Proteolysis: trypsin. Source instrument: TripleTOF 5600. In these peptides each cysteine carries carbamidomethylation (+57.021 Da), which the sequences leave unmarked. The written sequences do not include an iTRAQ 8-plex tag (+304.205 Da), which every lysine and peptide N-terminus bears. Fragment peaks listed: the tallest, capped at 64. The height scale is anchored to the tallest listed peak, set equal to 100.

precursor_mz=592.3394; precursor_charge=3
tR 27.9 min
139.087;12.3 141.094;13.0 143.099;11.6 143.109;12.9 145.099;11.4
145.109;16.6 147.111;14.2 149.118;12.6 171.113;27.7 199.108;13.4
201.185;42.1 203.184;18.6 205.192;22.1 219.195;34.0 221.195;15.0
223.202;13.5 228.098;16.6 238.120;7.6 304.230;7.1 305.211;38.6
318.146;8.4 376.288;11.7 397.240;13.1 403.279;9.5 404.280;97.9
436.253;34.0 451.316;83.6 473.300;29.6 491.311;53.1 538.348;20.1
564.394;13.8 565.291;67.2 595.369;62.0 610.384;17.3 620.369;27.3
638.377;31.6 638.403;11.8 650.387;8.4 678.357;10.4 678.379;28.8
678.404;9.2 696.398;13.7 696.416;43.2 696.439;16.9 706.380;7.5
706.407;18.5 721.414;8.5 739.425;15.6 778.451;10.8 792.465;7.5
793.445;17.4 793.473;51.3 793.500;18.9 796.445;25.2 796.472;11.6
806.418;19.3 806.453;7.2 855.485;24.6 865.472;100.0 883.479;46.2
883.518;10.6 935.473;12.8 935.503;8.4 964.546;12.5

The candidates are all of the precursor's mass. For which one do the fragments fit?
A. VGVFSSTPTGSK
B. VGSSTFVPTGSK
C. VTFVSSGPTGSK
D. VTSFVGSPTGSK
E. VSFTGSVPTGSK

Best fit: E

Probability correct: 99%
Peak labels: 865.472 = b6-H2O; 404.280 = b1; 451.316 = y1; 595.369 = y3; 491.311 = b2; 793.473 = y5; 883.479 = b6; 696.416 = y4; 305.211 = intact tag; 638.377 = b3; 473.300 = b2-H2O; 171.113 = PT-CO internal; 620.369 = b3-H2O; 796.445 = b5; 855.485 = a6; 538.348 = y2; 610.384 = a3; 739.425 = b4; 199.108 = PT internal; 397.240 = y5++; 376.288 = a1; 678.404 = y4-H2O; 721.414 = b4-H2O